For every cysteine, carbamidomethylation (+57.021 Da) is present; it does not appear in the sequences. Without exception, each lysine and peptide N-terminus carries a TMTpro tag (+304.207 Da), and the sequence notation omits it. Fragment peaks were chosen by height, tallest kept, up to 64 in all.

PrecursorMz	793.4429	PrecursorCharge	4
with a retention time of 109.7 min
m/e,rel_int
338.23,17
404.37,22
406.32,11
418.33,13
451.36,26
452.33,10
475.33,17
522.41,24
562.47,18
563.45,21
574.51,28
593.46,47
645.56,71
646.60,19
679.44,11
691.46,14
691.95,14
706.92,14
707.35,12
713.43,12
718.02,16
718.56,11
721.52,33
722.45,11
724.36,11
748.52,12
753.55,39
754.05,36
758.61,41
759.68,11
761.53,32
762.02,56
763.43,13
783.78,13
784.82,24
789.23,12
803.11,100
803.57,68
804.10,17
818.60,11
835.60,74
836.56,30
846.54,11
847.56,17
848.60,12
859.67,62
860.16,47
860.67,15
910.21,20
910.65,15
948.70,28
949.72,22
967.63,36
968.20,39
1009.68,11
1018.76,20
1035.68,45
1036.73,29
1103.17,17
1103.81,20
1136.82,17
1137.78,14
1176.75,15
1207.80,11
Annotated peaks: y2 +YR 338.23, y3 +L 451.36, y4 +A 522.41, y5 +A 593.46, y6 +Q 721.52, y7 +N 835.60, y7^2 418.33, y8 +L 948.70, y9 +S 1035.68, y10 +T 1136.82, b1 +V 404.37, b2 +A 475.33, b3 +V 574.51, b4 +A 645.56, b5 +I 758.61, b8^2 +PNR 563.45, b11^2 +PPD 718.02, b12^2 +A 753.55, b13^2 +V 803.11, b14^2 +L 859.67, b15^2 +T 910.21, b16^2 +D 967.63, prec-H2O^4 789.23, y3 iso1 452.33, b4 iso1 646.60, y6 iso1 722.45, b5 iso1 759.68, y7 iso1 836.56, y8 iso1 949.72, y9 iso1 1036.73, y10 iso1 1137.78
Leading candidate: VAVAIPNRPPDAVLTDTTSLNQAALYR
Assignment confidence: confident
Calculated mass: 3169.7420 Da; Mass error: +0.2 ppm; Cleavages seen: 21 of 26; Protein: Peroxisomal multifunctional enzyme type 2 (HSD17B4, P51659); Observed mass: 3169.742 Da

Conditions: Species: Homo sapiens. Digestion enzyme: trypsin. Instrument and fragmentation method: Orbitrap Eclipse, HCD. Low-resolution MS/MS; allow 0.5 m/z on fragment masses.